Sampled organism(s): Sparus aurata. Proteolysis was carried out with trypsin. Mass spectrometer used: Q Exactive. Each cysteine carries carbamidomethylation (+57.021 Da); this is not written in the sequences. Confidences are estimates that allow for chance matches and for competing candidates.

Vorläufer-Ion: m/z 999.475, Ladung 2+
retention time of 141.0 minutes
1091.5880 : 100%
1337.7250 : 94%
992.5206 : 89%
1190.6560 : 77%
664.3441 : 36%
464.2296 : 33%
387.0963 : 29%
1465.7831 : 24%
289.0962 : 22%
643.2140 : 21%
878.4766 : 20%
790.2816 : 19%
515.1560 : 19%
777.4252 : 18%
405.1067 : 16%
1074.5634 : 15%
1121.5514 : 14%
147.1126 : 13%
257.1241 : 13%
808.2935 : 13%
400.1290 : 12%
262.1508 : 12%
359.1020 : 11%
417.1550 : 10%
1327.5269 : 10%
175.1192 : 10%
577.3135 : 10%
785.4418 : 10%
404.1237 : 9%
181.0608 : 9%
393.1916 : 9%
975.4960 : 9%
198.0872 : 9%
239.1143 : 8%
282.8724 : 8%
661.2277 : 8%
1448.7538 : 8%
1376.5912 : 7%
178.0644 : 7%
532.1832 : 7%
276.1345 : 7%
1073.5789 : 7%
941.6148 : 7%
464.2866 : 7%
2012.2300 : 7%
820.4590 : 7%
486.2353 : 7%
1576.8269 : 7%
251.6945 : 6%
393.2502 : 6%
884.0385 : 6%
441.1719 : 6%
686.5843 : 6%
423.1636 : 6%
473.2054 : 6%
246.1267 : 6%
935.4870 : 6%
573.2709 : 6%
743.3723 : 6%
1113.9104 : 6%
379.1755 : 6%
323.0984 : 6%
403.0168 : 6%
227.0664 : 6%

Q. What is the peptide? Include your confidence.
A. EDCQQFVVNTLSLAMSR - 99%

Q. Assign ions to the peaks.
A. 175.1192 y1 | 227.0664 b2-H2O | 257.1241 internal-QQ | 262.1508 y2 | 276.1345 internal-QF | 289.0962 internal-CQ | 387.0963 b3-H2O | 393.1916 y3 | 404.1237 internal-DCQ | 405.1067 b3 | 417.1550 internal-CQQ | 464.2296 y4 | 515.1560 b4-H2O | 532.1832 internal-DCQQ | 577.3135 y5 | 643.2140 b5-H2O | 661.2277 b5 | 664.3441 y6 | 777.4252 y7 | 790.2816 b6-H2O | 808.2935 b6 | 878.4766 y8 | 975.4960 y9-NH3 | 992.5206 y9 | 1073.5789 y10-H2O | 1074.5634 y10-NH3 | 1091.5880 y10 | 1190.6560 y11 | 1337.7250 y12 | 1448.7538 y13-NH3 | 1465.7831 y13 | 1576.8269 y14-NH3
Apparently also in the isolation window: SHSEPYYDYGGAFQCLADDAGEVAFVK, 3+, precursor 999.44. Ions: 147.1126 y1 | 393.2502 y3 | 441.1719 b4 | 464.2866 y4 | 820.4590 y8 | 935.4870 y9 | 1121.5514 y11 | 1327.5269 b12